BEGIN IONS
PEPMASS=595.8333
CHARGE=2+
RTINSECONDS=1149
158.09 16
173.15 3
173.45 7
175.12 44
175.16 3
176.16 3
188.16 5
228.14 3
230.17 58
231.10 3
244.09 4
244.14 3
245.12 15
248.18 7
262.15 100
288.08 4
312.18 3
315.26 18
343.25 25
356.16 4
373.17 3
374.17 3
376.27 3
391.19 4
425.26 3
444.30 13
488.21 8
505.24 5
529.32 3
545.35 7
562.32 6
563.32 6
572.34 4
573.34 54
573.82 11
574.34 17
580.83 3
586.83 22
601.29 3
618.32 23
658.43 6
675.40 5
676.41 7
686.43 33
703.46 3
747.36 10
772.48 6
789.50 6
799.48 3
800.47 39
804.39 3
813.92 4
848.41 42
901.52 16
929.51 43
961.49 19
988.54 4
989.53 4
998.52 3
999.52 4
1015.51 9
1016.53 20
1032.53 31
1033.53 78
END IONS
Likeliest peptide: [TMT6plex]-LTELNESR, probability 0.99
PTMs: a TMT 6/10/11-plex tag on the N-terminus
Precursor mass error: +1.3 ppm
Intensity explained: 68%
Bonds covered: 7 of 7
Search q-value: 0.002
Neutral mass: 1189.652 Da
Residues whose order the peaks leave open: none
Identified fragments: 175.12 is y1; 262.15 is y2; 391.19 is y3; 505.24 is y4; 618.32 is y5; 747.36 is y6; 848.41 is y7; 343.25 is b1; 444.30 is b2; 573.34 is b3; 686.43 is b4; 800.47 is b5; 929.51 is b6; 158.09 is y1-NH3; 244.14 is y2-H2O; 245.12 is y2-NH3; 374.17 is y3-NH3; 488.21 is y4-NH3; 601.29 is y5-NH3; 999.52 is b7-NH3; 315.26 is a1; 545.35 is a3; 658.43 is a4; 772.48 is a5; 901.52 is a6; 586.83 is parent-H2O++; 228.14 is int(LN); 231.10 is int(TE); 244.09 is int(NE); 230.17 is whole tag

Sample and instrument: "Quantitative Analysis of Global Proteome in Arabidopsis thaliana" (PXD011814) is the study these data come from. Sample from Arabidopsis thaliana. Recorded for this sample: material: seedling. Protein cleavage by trypsin. Spectra were recorded on Q Exactive using HCD fragmentation.